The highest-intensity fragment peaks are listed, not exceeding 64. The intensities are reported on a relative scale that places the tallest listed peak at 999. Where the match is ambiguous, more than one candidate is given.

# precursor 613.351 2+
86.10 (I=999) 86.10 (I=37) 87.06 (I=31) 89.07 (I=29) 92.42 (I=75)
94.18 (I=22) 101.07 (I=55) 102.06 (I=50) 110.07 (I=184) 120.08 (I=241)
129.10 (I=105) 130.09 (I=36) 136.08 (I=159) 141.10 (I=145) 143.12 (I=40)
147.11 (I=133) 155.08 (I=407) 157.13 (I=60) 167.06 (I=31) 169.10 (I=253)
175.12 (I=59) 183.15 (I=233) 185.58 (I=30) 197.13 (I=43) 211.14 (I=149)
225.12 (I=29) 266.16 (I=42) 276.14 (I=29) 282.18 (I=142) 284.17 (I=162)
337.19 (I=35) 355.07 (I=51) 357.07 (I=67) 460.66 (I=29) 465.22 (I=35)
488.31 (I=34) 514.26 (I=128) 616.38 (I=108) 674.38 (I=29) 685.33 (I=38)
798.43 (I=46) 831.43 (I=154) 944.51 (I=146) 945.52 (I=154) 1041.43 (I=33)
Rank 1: APILGFETIHK
Est. probability: 0.99
PTMs: none
Elemental formula: C58H92N14O15
Cleavages seen: 5 of 10
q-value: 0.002
Organism: Helicobacter pylori
Residues whose order the peaks leave open: A1-P2, G5-I9
Peak labels:
86.10 (I=999)(imm(L/I)) 86.10 (I=37)(none) 87.06 (I=31)(none) 89.07 (I=29)(none) 92.42 (I=75)(none)
94.18 (I=22)(none) 101.07 (I=55)(none) 102.06 (I=50)(imm(E)) 110.07 (I=184)(imm(H)) 120.08 (I=241)(imm(F))
129.10 (I=105)(y1-H2O) 130.09 (I=36)(y1-NH3) 136.08 (I=159)(none) 141.10 (I=145)(a2) 143.12 (I=40)(none)
147.11 (I=133)(y1) 155.08 (I=407)(none) 157.13 (I=60)(none) 167.06 (I=31)(none) 169.10 (I=253)(b2)
175.12 (I=59)(none) 183.15 (I=233)(internal PI-CO) 185.58 (I=30)(none) 197.13 (I=43)(none) 211.14 (I=149)(internal PI)
225.12 (I=29)(none) 266.16 (I=42)(y2-H2O) 276.14 (I=29)(none) 282.18 (I=142)(b3) 284.17 (I=162)(y2)
337.19 (I=35)(none) 355.07 (I=51)(none) 357.07 (I=67)(none) 460.66 (I=29)(none) 465.22 (I=35)(none)
488.31 (I=34)(none) 514.26 (I=128)(none) 616.38 (I=108)(none) 674.38 (I=29)(none) 685.33 (I=38)(none)
798.43 (I=46)(none) 831.43 (I=154)(y7) 944.51 (I=146)(y8) 945.52 (I=154)(y8 isotope) 1041.43 (I=33)(none)

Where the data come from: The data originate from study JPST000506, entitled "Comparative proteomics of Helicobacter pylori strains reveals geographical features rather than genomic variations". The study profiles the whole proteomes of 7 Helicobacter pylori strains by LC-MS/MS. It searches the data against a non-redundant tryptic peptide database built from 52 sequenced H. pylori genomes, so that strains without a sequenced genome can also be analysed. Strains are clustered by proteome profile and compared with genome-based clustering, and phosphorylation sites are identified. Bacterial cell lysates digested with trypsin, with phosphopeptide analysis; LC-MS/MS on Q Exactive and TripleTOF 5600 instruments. The sample: organism: Helicobacter pylori. Peptides were generated by digestion with trypsin.